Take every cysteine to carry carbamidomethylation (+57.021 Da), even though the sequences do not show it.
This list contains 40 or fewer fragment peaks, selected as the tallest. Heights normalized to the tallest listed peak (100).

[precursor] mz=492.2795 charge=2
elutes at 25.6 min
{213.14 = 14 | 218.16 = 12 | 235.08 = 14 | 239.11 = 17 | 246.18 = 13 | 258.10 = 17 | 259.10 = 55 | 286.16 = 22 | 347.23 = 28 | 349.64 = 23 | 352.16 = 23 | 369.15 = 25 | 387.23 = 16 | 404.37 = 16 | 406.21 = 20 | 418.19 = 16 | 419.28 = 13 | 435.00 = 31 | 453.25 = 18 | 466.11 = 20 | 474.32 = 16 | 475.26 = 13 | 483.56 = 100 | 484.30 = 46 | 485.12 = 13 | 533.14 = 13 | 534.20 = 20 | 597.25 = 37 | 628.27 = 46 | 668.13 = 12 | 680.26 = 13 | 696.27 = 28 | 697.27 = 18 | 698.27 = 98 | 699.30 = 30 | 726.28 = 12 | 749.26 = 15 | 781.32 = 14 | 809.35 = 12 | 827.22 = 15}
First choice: DGLTIHTVK
Est. probability: 99%
Monoisotopic mass: 982.5447 Da
Error: -0.3 ppm
Explained intensity: 48%
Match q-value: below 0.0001
Protein's organism: Bacillus subtilis
Measured neutral mass: 982.544 Da
Annotation: 246.18 -> y2, 258.10 -> a3, 286.16 -> b3, 347.23 -> y3, 369.15 -> b4-H2O, 387.23 -> b4, 435.00 -> y8++, 483.56 -> parent-H2O++, 484.30 -> y4, 485.12 -> y4 M+1, 597.25 -> y5, 698.27 -> y6, 699.30 -> y6 M+1

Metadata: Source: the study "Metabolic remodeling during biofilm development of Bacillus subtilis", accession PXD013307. This one is from Bacillus subtilis subsp. subtilis NCIB 3610 = ATCC 6051 = DSM 10. Sample details: strain: NCIB 3610; material: pellicle biofilm cells; time: 28 h. Proteolytic enzyme: trypsin. The data were collected using HCD fragmentation. The fragment scans are low resolution (about ±0.5 m/z).